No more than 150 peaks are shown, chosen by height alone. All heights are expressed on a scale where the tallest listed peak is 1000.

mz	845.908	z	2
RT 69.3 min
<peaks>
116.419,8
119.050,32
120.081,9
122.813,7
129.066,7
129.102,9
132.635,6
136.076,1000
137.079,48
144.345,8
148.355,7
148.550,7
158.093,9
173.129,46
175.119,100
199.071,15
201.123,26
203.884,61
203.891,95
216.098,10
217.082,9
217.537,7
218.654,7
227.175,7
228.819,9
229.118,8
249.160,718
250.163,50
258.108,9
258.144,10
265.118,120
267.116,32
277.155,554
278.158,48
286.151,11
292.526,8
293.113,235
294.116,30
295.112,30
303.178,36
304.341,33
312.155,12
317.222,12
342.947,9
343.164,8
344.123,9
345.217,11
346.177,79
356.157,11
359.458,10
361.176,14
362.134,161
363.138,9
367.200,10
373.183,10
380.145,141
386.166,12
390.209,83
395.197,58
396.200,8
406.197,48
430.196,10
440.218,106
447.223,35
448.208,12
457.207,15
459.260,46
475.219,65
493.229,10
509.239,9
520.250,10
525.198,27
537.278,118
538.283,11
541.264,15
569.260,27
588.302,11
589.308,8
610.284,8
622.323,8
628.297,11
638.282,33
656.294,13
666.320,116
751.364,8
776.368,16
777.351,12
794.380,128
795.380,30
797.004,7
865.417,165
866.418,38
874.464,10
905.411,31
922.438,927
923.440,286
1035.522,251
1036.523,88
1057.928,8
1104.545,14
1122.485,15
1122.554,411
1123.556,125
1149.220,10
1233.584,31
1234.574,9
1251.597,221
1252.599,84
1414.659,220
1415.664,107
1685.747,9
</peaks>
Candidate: YLYESIGAQEFSQR
Estimated confidence: 99%
Modifications: none
Theoretical neutral mass: 1689.7999 Da
Bond coverage: 12 of 13
Observed mass: 1689.801 Da
Peaks accounted for: 120.081 -> imm. F | 129.066 -> int(GA) | 136.076 -> imm. Y | 137.079 -> imm. Y M+1 | 158.093 -> y1-17 | 173.129 -> int(SI-28) | 175.119 -> y1 | 199.071 -> int(ES-18) | 201.123 -> int(SI) | 216.098 -> int(SQ) | 217.082 -> int(ES) | 249.160 -> a2 | 250.163 -> a2 M+1 | 258.108 -> int(QE) | 258.144 -> int(SIG) | 265.118 -> int(YE-28) | 277.155 -> b2 | 278.158 -> b2 M+1 | 286.151 -> y2-17 | 293.113 -> int(YE) | 294.116 -> int(YE) M+1 | 303.178 -> y2 | 362.134 -> int(YES-18) | 363.138 -> int(YES-18) M+1 | 373.183 -> y3-17 | 380.145 -> int(YES) | 386.166 -> int(GAQE) | 390.209 -> y3 | 406.197 -> int(LYE) | 440.218 -> b3 | 493.229 -> int(LYES) | 520.250 -> y4-17 | 537.278 -> y4 | 538.283 -> y4 M+1 | 541.264 -> a4 | 569.260 -> b4 | 628.297 -> a5 | 638.282 -> b5-18 | 656.294 -> b5 | 666.320 -> y5 | 751.364 -> b6-18 | 776.368 -> y6-18 | 777.351 -> y6-17 | 794.380 -> y6 | 795.380 -> y6 M+1 | 865.417 -> y7 | 866.418 -> y7 M+1 | 905.411 -> y8-17 | 922.438 -> y8 | 923.440 -> y8 M+1 | 1035.522 -> y9 | 1036.523 -> y9 M+1 | 1104.545 -> y10-18 | 1122.554 -> y10 | 1123.556 -> y10 M+1 | 1233.584 -> y11-18 | 1251.597 -> y11 | 1252.599 -> y11 M+1 | 1414.659 -> y12 | 1415.664 -> y12 M+1

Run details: Proteolysis was carried out with trypsin. The spectra were recorded on Q Exactive.